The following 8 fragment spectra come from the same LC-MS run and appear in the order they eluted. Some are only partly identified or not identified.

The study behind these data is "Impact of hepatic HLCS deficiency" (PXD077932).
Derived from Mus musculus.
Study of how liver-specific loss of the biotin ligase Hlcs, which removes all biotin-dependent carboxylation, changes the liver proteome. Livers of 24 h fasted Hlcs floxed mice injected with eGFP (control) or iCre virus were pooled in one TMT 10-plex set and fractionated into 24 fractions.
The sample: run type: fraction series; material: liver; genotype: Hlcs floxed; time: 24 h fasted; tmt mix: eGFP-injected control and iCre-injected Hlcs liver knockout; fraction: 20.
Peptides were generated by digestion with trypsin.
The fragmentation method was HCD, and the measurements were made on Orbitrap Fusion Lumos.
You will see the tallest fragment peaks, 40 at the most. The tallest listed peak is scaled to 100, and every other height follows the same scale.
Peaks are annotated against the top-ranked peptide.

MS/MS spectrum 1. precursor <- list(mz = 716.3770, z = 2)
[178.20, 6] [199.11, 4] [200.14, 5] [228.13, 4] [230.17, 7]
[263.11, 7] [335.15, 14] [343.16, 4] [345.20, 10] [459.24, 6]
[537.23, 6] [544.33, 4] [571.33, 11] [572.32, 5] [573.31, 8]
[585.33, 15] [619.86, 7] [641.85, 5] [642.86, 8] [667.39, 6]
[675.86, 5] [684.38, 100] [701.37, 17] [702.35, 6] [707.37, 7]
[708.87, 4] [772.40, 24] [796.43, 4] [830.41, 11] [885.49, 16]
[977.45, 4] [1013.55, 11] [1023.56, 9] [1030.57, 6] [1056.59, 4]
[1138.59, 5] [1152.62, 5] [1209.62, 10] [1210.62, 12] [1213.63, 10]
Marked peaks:
tag ion	230.17
y2	263.11
b1	345.20
b2	459.24
a3	544.33
b3	572.32
b8²⁺	585.33
b9²⁺	641.85
b4	701.37
parent-H2O²⁺	707.37
b5	772.40
b6	885.49
b7	1013.55
b8-NH3	1152.62
Likeliest peptide: [TMT6plex]-DNLEALQRP[Oxidation]M, good or [TMT6plex]-DNLEALQRPM[Oxidation], speculative
The site of the modification is ambiguous.
Mass error: +0.3 ppm
Bond coverage: 9 of 9
Termini: one end was not made by the enzyme

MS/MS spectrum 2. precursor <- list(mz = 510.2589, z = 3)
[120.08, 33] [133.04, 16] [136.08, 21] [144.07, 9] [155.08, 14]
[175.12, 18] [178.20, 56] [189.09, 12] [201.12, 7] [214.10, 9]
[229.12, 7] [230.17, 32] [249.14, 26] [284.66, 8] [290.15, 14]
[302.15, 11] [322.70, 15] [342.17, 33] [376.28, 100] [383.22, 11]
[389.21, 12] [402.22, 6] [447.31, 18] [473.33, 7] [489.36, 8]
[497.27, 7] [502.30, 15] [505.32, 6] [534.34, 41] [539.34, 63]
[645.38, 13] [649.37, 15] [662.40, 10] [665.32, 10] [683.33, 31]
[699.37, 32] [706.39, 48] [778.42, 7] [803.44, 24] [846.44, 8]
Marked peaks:
imm F	120.08
imm C(cam)	133.04
imm Y	136.08
tag ion	230.17
b2²⁺	249.14
b3²⁺	284.66
b4²⁺	342.17
y1	376.28
b1	383.22
b2	497.27
y2	539.34
b4-H2O	665.32
b4	683.33
y3	699.37
y4	846.44
Likeliest peptide: [TMT6plex]-H[Oxidation]NADFC[Carbamidomethyl]YK[TMT6plex], good
Mass error: +0.2 ppm
Bond coverage: 7 of 7

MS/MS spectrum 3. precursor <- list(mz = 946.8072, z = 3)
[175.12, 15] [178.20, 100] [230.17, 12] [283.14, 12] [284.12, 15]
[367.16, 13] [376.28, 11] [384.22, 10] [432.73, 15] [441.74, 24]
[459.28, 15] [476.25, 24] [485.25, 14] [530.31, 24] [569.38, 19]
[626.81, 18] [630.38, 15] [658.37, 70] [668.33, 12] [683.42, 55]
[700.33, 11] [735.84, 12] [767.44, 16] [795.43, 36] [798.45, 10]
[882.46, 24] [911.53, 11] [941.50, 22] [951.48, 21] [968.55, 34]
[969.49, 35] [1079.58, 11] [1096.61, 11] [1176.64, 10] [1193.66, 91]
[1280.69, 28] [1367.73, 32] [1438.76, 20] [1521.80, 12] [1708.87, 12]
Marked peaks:
y1	175.12
tag ion	230.17
internal-PQG	283.14
internal-PGE	284.12
b6-H2O²⁺	432.73
b6²⁺	441.74
b2	459.28
b7-H2O²⁺	476.25
b7²⁺	485.25
b3	530.31
y5	569.38
b10²⁺	626.81
a4	630.38
b4	658.37
y6	683.42
b11²⁺	700.33
b12²⁺	735.84
a5	767.44
b5	795.43
y7	798.45
b6	882.46
y8	911.53
a7	941.50
b7-H2O	951.48
y9	968.55
b7	969.49
y10-NH3	1079.58
y10	1096.61
y11-NH3	1176.64
y11	1193.66
y12	1280.69
y13	1367.73
y14	1438.76
y15-CH4SO	1521.80
Likeliest peptide: [TMT6plex]-TQAQHSSPGEM[Oxidation]ASSPQGLDNPALLR isolated at M+1, good
Bond coverage: 18 of 24

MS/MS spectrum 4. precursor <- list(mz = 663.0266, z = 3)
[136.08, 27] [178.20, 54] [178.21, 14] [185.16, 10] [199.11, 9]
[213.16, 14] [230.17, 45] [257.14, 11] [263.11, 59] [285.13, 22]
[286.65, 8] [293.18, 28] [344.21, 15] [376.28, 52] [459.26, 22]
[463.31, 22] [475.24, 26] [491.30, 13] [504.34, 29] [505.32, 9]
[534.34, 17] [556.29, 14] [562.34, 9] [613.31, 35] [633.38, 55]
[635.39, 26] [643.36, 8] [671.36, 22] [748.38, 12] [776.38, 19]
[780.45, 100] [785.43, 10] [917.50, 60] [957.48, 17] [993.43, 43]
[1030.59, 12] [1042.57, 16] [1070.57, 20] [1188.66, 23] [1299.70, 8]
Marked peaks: none
Likeliest peptide: no confident match

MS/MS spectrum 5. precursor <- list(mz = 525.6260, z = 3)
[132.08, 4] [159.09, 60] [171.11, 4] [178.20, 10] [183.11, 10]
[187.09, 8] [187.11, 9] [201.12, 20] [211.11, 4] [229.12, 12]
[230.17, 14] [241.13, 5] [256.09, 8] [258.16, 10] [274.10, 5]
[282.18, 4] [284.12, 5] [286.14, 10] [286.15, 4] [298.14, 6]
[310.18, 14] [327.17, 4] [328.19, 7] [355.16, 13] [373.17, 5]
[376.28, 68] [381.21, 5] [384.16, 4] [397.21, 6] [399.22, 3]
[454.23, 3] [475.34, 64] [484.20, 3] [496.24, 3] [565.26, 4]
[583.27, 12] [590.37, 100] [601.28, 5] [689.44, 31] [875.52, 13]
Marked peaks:
imm W	159.09
internal-VA	171.11
internal-SV	187.11
a2	201.12
b2-H2O	211.11
b2	229.12
tag ion	230.17
internal-ADS-H2O	256.09
internal-VW-CO	258.16
internal-ADS	274.10
internal-VAD	286.14
internal-VW	286.15
b3-H2O	310.18
b3	328.19
internal-VADS	373.17
y1	376.28
b4-H2O	381.21
b4	399.22
y2	475.34
b5-H2O	496.24
b6-H2O	583.27
y3	590.37
b6	601.28
y4	689.44
y5	875.52
Likeliest peptide: EVVADSVWVDVK[TMT6plex], firm
Mass error: +0.4 ppm
Bond coverage: 9 of 11

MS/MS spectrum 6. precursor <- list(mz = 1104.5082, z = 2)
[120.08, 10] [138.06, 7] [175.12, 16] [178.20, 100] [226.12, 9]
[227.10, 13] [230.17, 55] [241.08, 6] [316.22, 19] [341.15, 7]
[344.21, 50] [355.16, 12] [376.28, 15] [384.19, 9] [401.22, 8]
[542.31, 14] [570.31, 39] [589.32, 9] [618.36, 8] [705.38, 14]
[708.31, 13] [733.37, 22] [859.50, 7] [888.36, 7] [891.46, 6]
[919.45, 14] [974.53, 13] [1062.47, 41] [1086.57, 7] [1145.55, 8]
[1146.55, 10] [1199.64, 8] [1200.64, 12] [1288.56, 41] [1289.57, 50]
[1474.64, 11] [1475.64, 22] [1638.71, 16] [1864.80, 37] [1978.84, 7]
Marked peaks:
imm F	120.08
y1	175.12
internal-PQ	226.12
internal-PE	227.10
tag ion	230.17
a1	316.22
b1	344.21
internal-EPQ	355.16
y3-NH3	384.19
y3	401.22
a3	542.31
b3	570.31
a4	705.38
y5	708.31
b4	733.37
a5	891.46
b5	919.45
y8	1062.47
b7	1145.55
b7+i	1146.55
y10	1288.56
y10+i	1289.57
y11	1474.64
y11+i	1475.64
Likeliest peptide: [TMT6plex]-NPEYWPEPQEFC[Carbamidomethyl]PER isolated at M+1, firm
Bond coverage: 8 of 14

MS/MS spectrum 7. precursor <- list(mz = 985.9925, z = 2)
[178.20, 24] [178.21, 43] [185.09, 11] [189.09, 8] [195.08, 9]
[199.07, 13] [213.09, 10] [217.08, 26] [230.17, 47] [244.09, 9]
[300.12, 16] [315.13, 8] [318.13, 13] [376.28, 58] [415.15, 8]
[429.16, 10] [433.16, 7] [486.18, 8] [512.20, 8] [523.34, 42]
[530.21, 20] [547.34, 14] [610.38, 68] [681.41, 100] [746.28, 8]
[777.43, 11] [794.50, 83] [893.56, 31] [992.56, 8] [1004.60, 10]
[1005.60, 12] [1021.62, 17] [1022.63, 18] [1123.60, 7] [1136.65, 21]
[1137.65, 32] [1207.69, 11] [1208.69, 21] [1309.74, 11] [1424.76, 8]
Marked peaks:
internal-TD-CO	189.09
internal-TD-H2O	199.07
b2-H2O	213.09
internal-TD	217.08
tag ion	230.17
internal-DQ	244.09
internal-TTD-H2O	300.12
internal-ADQ	315.13
internal-TTD	318.13
y1	376.28
b4-H2O	429.16
internal-TDTD	433.16
y2	523.34
b5-H2O	530.21
y3	610.38
y4	681.41
b7-H2O	746.28
y5	794.50
y6	893.56
y7-NH3	1004.60
y7-NH3+i	1005.60
y7	1021.62
y7+i	1022.63
y8	1136.65
y9	1207.69
Likeliest peptide: ETTDTDTADQVIASFK[TMT6plex], firm
Mass error: +1.1 ppm
Bond coverage: 9 of 15

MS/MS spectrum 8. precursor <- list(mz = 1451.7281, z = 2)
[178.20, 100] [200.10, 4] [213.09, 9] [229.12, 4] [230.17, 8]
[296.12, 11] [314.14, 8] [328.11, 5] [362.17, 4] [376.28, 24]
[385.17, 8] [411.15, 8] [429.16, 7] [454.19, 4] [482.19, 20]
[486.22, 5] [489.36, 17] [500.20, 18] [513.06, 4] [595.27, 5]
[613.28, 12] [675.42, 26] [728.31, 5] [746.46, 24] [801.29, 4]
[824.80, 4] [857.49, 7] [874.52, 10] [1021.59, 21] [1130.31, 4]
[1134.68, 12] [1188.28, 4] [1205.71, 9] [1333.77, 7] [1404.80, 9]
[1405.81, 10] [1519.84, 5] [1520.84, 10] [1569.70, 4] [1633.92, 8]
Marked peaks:
internal-AQ	200.10
b2	213.09
internal-ID	229.12
tag ion	230.17
internal-PDT-H2O	296.12
internal-PDT	314.14
b3	328.11
y1	376.28
internal-PDTA	385.17
b4-H2O	411.15
b4	429.16
b5-H2O	482.19
y2	489.36
b5	500.20
b6-H2O	595.27
b6	613.28
y4	675.42
b7	728.31
y5	746.46
y6-NH3	857.49
y6	874.52
y7	1021.59
y8	1134.68
y9	1205.71
y10	1333.77
y11	1404.80
y11+i	1405.81
y12	1519.84
b15	1569.70
Likeliest peptide: DPDTAIDDAQVELDAQALFQAGELK[TMT6plex], firm
Mass error: -1.0 ppm
Bond coverage: 17 of 24